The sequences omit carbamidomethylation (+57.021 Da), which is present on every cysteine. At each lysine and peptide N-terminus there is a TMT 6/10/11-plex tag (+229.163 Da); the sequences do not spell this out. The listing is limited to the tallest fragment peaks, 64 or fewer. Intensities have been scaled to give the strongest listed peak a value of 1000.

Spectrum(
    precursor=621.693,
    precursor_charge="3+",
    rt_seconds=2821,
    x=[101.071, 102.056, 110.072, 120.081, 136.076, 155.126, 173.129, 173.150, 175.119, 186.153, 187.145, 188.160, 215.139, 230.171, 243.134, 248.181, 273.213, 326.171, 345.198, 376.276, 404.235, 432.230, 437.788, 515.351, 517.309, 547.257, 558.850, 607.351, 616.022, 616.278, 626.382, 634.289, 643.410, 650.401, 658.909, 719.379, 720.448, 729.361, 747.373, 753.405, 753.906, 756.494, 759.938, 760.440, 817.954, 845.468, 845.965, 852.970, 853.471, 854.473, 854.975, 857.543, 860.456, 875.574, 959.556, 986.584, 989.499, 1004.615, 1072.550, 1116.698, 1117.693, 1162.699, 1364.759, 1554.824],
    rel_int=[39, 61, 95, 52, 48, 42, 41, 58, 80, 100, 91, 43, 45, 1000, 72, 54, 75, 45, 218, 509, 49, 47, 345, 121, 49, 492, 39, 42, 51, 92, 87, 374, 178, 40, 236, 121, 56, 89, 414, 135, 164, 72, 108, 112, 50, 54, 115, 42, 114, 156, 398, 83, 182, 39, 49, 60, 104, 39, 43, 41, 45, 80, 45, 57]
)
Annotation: 376.276 y1, 437.788 y5++, 1116.698 y7, 558.850 y7++, 658.909 y9++, 759.938 y11++, 345.198 b1, 432.230 b2, 547.257 b3, 634.289 b4, 747.373 b5, 860.456 b6, 989.499 b7, 515.351 y2-NH3, 643.410 y3-NH3, 756.494 y4-NH3, 857.543 y5-NH3, 986.584 y6-NH3, 650.401 y9-NH3++, 616.278 b4-H2O, 729.361 b5-H2O, 404.235 a2, 719.379 a5, 616.022 parent-NH3+++, 187.145 internal TL-CO, 215.139 internal TL, 243.134 internal LE, 101.071 immonium Q, 102.056 immonium E, 230.171 intact tag, 760.440 y11++ isotope, 1117.693 y7 isotope
Top candidate: DSDSILETLQRK (99%)
Modifications: only the fixed ones
Formula: C74[13C]8H141N19[15N]2O27
Matched intensity: 68%
Cleavages seen: 8 of 11
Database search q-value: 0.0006
Source protein: NADH dehydrogenase [ubiquinone] flavoprotein 2, mitochondrial (Ndufv2, Q9D6J6)
Location: 143-154
Taxon: Mus musculus
Measured neutral mass: 1862.057 Da

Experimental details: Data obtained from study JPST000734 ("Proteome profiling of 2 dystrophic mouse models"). The specimen is from Mus musculus. The protein sample was treated with trypsin for digestion. Spectra from Q Exactive, fragmentation method HCD.